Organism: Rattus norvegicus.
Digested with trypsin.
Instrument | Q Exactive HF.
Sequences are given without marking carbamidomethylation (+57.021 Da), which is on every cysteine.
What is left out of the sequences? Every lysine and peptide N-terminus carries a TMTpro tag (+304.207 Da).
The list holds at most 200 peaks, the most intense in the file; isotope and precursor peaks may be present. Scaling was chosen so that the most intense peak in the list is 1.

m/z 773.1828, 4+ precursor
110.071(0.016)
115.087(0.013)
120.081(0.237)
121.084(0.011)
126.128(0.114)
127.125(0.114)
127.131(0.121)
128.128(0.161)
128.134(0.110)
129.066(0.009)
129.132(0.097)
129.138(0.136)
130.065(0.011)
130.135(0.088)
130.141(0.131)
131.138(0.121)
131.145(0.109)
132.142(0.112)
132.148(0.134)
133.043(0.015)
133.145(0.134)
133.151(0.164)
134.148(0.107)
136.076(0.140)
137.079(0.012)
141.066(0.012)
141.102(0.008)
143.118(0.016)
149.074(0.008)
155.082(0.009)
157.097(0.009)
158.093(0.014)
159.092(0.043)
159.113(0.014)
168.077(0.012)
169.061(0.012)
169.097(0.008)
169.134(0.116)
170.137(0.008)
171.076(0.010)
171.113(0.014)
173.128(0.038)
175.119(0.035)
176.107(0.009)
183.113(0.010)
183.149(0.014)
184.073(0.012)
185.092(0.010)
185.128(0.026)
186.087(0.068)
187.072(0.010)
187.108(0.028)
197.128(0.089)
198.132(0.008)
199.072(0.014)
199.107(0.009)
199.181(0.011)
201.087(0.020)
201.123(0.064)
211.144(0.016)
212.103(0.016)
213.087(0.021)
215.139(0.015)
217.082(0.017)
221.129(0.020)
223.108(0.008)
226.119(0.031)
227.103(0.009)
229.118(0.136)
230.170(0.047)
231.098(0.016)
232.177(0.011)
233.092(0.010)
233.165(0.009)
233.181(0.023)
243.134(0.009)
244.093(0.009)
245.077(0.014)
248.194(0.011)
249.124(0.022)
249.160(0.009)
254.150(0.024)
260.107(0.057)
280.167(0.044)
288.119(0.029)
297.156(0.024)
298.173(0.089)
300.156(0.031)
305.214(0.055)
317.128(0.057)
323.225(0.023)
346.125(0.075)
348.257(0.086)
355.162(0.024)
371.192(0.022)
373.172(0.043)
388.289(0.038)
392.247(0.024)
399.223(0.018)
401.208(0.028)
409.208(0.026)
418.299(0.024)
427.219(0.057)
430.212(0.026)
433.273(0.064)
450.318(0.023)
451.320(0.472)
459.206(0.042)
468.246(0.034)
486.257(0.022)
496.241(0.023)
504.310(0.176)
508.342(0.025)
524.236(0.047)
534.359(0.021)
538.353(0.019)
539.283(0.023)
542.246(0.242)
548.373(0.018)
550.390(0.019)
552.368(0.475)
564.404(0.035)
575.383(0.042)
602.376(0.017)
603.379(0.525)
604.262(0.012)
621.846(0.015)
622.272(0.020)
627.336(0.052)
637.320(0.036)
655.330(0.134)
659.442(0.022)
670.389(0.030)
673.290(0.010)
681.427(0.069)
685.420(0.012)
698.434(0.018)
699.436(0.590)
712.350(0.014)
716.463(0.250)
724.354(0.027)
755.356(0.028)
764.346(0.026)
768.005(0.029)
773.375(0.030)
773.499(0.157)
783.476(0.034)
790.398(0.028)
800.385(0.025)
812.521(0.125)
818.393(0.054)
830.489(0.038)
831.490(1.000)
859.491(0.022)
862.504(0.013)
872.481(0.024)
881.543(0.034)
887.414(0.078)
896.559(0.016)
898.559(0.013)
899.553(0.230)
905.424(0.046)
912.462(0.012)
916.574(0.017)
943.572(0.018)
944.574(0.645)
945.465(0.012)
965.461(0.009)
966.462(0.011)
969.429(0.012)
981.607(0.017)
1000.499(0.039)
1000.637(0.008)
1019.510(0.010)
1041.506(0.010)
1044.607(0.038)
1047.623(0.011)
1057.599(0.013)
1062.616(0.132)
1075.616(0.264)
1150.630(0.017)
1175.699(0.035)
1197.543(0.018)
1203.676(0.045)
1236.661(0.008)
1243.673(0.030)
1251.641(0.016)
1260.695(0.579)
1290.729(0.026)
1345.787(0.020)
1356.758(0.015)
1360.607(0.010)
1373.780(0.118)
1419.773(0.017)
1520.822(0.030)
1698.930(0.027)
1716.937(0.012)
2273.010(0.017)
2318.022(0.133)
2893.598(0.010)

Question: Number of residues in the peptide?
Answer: 22 residues.

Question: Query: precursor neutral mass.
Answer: The expression (m/z − 1.00728) × 4 evaluates to 3088.702 Da.

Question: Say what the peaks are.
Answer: 451.320 y1+ +K, 552.368 y2+ +T, 699.436 y3+ +F, 812.521 y4+ +I, 899.553 y5+ +S, 1062.616 y6+ +Y, 1175.699 y7+ +L, 1290.729 y8+ +D, 1419.773 y9+ +E, 1520.822 y10+ +T, 1716.937 y12+ +PV, 433.273 b1+ +Q, 504.310 b2+ +A, 603.379 b3+ +V, 716.463 b4+ +I, 831.490 b5+ +D, 944.574 b6+ +L, 1075.616 b7+ +M, 1203.676 b8+ +Q, 1260.695 b9+ +G, 1373.780 b10+ +I, 534.359 y2-H2O+, 681.427 y3-H2O+, 881.543 y5-H2O+, 1044.607 y6-H2O+, 1698.930 y12-H2O+, 1057.599 b7-H2O+, 1243.673 b9-NH3+, 1356.758 b10-NH3+, 575.383 a3+, 916.574 a6+, 1047.623 a7+, 1345.787 a10+, 143.118 internal-AV-CO, 158.093 internal-QG-CO, 169.134 internal-PV-CO, 171.113 internal-AV, 173.128 internal-VT-CO, 183.113 internal-VT-H2O, 183.149 internal-IP-CO, 186.087 internal-QG, 197.128 internal-PV, 201.123 internal-VT, 211.144 internal-IP, 213.087 internal-TE-H2O, 217.082 internal-ED-CO, 221.129 internal-FT-CO, 229.118 internal-ID, 231.098 internal-TE, 245.077 internal-ED, 249.124 internal-FT, 260.107 internal-MQ, 317.128 internal-MQG, 346.125 internal-TED, 399.223 internal-AVID, 427.219 internal-PVTE, 430.212 internal-LMQG, 459.206 internal-TEDL, 542.246 internal-PVTED, 655.330 internal-PVTEDL, 120.081 immonium F, 136.076 immonium Y, 305.214 whole tag, 126.128 reporter, 127.125 reporter, 127.131 reporter, 128.128 reporter, 128.134 reporter, 129.132 reporter, 129.138 reporter, 130.135 reporter, 130.141 reporter, 131.138 reporter, 131.145 reporter, 132.142 reporter, 132.148 reporter, 133.145 reporter, 133.151 reporter, 134.148 reporter, 121.084 immonium F 13C, 137.079 immonium Y 13C, 170.137 internal-PV-CO 13C, 198.132 internal-PV 13C

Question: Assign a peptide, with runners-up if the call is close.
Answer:
1. QAVIDLMQGIPVTEDLYSIFTK: 99%

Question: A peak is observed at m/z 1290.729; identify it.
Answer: The annotation at m/z 1290.729 is y8+, which stands for the last 8 residues (DLYSIFTK), charge 1+.

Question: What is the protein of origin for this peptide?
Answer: Inositol polyphosphate-5-phosphatase F (Inpp5f, A0A8I5ZLP4), residues 568 to 589.